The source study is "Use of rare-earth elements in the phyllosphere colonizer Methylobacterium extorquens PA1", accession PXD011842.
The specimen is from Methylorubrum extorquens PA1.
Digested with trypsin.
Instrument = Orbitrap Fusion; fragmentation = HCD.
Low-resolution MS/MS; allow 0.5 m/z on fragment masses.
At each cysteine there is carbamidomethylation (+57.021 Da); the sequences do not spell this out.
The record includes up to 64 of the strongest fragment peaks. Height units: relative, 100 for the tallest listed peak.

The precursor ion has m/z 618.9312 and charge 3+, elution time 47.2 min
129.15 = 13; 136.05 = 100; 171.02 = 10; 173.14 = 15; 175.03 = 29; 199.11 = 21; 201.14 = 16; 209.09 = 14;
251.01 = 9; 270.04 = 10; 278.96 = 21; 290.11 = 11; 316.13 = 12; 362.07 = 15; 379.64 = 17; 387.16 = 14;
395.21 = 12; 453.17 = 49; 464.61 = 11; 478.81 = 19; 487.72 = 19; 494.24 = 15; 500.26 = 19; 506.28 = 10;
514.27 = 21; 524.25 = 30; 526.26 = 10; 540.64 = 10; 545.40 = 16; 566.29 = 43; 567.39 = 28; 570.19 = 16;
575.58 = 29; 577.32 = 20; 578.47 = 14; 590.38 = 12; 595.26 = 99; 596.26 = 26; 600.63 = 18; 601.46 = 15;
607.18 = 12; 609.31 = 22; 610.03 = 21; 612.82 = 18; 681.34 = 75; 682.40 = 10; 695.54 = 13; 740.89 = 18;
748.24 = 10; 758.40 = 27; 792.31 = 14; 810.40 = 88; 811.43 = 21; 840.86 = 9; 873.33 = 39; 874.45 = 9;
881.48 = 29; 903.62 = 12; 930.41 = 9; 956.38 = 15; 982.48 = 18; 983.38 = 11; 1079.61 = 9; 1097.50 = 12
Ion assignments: 175.03 is y1; 290.11 is y2; 453.17 is y3; 566.29 is y4; 681.34 is y5; 810.40 is y6; 881.48 is y7; 982.48 is y8; 1097.50 is y9; 209.09 is b2; 395.21 is b4; 524.25 is b5; 595.26 is b6; 758.40 is b7; 379.64 is b7++; 873.33 is b8; 487.72 is b9++; 840.86 is b15++; 956.38 is b9-H2O; 478.81 is b9-H2O++; 514.27 is b10-H2O++; 136.05 is Imm-Y; 596.26 is b6 M+1; 682.40 is y5 M+1; 811.43 is y6 M+1; 874.45 is b8 M+1; 983.38 is y8 M+1
Candidate: HAADEAYDTAEDIYDR
ID confidence: 0.99
Other contenders: none in contention
Elemental formula: C78H111N21O32
Monoisotopic mass: 1853.7704 Da
Error: +0.7 ppm
Explained intensity: 61%
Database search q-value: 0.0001
Protein: CsbD family protein (KEC54_14145, A0A1P8QU50)
Protein positions: 57-72
Taxon: Methylorubrum extorquens
Residues whose order the peaks leave open: H1-A2, A3-D4